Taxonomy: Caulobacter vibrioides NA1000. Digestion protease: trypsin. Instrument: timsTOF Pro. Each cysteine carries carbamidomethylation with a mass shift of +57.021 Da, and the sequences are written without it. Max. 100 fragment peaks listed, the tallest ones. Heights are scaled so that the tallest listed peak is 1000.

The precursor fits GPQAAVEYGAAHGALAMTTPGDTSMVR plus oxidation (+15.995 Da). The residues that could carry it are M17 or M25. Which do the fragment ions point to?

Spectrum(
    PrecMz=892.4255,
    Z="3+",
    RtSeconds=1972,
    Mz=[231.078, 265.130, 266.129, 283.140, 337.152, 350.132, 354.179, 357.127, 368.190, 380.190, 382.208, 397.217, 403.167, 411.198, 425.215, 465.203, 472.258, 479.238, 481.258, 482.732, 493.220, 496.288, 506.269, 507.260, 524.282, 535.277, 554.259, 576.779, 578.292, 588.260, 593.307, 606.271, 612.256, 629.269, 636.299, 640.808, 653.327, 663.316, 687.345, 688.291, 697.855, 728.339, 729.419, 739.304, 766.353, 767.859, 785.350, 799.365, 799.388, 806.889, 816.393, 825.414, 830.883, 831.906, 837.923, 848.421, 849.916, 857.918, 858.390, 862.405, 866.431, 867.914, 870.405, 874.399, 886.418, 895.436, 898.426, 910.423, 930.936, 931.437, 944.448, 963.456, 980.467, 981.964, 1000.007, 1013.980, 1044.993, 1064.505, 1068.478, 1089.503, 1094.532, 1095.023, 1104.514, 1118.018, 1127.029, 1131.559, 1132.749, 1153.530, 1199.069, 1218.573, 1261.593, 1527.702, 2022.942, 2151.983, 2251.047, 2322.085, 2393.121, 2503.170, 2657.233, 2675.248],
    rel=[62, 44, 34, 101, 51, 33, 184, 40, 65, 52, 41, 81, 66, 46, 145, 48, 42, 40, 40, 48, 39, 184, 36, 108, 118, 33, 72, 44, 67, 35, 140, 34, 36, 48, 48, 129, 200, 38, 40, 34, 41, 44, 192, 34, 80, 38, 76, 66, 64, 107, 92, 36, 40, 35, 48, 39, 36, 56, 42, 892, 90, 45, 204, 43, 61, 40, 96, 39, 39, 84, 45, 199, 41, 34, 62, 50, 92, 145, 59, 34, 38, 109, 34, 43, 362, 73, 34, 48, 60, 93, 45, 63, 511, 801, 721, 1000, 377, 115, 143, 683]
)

The peptide is GPQAAVEYGAAHGALAM(ox)TTPGDTSMVR, with the modification on M17. M17 accounts for y8 at 862.405, y9 at 963.456 and y10 at 1064.505, which M25 cannot do.

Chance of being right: 99%
Ions assigned:
y5	593.307
y8	862.405
y9	963.456
y10	1064.505
y11 2+	606.271
y20	2022.942
y21	2151.983
y22	2251.047
y23	2322.085
y24	2393.121
b3	283.140
b4	354.179
b5	425.215
b6	524.282
b7	653.327
b8	816.393
b10	944.448
b12 2+	576.779
b14 2+	640.808
y12-CH4SO	1218.573
y25-H2O	2503.170
b3-H2O	265.130
b4-NH3	337.152
b6-H2O	506.269
b6-NH3	507.260
b7-NH3	636.299
b8-NH3	799.365
b19-H2O 2+	898.426
a5	397.217
a6	496.288
p-H2O 3+	886.418
p	2675.248
int. EYG	350.132
int. PQAA	368.190